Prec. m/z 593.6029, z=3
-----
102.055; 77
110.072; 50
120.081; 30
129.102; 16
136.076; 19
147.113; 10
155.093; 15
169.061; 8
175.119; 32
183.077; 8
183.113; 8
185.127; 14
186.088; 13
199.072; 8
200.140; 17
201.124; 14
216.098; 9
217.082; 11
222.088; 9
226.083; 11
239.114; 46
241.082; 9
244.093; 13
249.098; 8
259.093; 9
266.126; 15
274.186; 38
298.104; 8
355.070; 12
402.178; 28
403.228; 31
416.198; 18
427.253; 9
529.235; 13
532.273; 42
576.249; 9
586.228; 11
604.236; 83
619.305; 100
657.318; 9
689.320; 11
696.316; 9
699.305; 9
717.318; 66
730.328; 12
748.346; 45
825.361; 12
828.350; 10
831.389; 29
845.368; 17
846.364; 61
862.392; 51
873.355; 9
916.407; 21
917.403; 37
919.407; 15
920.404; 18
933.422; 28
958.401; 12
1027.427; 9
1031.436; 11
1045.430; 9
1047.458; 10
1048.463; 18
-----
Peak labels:
mz,ion
102.055,Imm-E
110.072,Imm-H
136.076,Imm-Y
175.119,y1
186.088,internal AN
199.072,internal ES-H2O
216.098,internal NE-CO
217.082,internal ES
226.083,internal NE-H2O
239.114,b2
241.082,internal EE-H2O
244.093,internal NE
259.093,internal EE
274.186,y2
402.178,b3
403.228,y3
532.273,y4
586.228,b5-H2O
604.236,b5
619.305,y5
699.305,b6-H2O
717.318,b6
748.346,y6
828.350,b7-H2O
845.368,y7-NH3
846.364,b7
862.392,y7
916.407,y8-NH3
917.403,b8
933.422,y8
1031.436,b9
Putative IDs:
1. THYSN[Deamidated]IEANESEEVR (almost certain, 99%)
Modifications: deamidation on N5
Elemental formula: C73H111N21O31
Precursor mass error: +6.4 ppm
Intensity explained: 70%
Protein: Calpain small subunit 1 (CAPNS1, P04632)
Precursor neutral mass: 1777.787 Da
Order not shown by the fragments: T1-H2, S4-N5

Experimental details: Taxonomy: Homo sapiens. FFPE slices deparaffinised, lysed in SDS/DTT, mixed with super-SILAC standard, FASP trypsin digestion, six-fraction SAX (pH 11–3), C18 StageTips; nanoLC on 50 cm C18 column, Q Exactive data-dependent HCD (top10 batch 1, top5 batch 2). Conditions of this sample: material: formalin-fixed paraffin-embedded tumor tissue; clinical group: diffuse large B-cell lymphoma; mixed: patient tumor and super-SILAC cell line standard; extract: tryptic peptides, strong anion exchange fractionation. enzyme=trypsin. Precursors were fragmented using HCD.